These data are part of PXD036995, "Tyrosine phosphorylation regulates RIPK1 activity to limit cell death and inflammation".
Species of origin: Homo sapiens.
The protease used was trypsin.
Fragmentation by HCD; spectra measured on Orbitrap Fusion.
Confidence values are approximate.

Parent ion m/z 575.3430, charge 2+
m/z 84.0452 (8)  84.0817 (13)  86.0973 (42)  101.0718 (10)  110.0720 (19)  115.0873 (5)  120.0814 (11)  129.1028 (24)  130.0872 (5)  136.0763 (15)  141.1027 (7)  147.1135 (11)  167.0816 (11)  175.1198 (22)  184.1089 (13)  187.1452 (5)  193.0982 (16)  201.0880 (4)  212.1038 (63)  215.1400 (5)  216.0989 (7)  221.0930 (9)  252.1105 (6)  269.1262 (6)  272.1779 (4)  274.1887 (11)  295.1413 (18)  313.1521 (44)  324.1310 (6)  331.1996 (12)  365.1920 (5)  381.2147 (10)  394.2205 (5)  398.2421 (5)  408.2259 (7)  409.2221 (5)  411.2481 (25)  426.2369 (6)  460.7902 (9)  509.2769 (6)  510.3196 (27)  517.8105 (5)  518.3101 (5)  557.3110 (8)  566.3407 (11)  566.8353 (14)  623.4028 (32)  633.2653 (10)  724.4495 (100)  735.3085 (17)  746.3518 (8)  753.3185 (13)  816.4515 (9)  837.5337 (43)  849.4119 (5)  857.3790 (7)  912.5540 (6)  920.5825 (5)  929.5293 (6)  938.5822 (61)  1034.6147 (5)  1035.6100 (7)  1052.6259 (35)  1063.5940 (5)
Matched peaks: 175.1198 is y1, 274.1887 is y2, 411.2481 is y3, 510.3196 is y4, 623.4028 is y5, 724.4495 is y6, 837.5337 is y7, 938.5822 is y8, 1052.6259 is y9, 212.1038 is b2, 313.1521 is b3, 426.2369 is b4, 394.2205 is y3-NH3, 460.7902 is y8-H2O^2, 1034.6147 is y9-H2O, 517.8105 is y9-H2O^2, 295.1413 is b3-H2O, 408.2259 is b4-H2O, 509.2769 is b5-H2O, 184.1089 is a2, 398.2421 is a4, 566.3407 is p-H2O^2, 566.8353 is p-NH3^2, 187.1452 is internal-TL-CO, 215.1400 is internal-TL, 216.0989 is internal-NT, 86.0973 is immonium L/I, 110.0720 is immonium H, 518.3101 is y9-H2O^2+i, 1035.6100 is y9-H2O+i
ID: PNTLTLVHVR 0.99
Modified residues: none; Formula: C51H88N16O14; Calculated monoisotopic mass: 1148.6666 Da; Mass error: +4.2 ppm; Intensity explained: 69%; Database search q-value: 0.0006; From protein: Nuclear pore complex protein Nup155 (NUP155, O75694); Position in protein: 382-391; Measured neutral mass: 1148.671 Da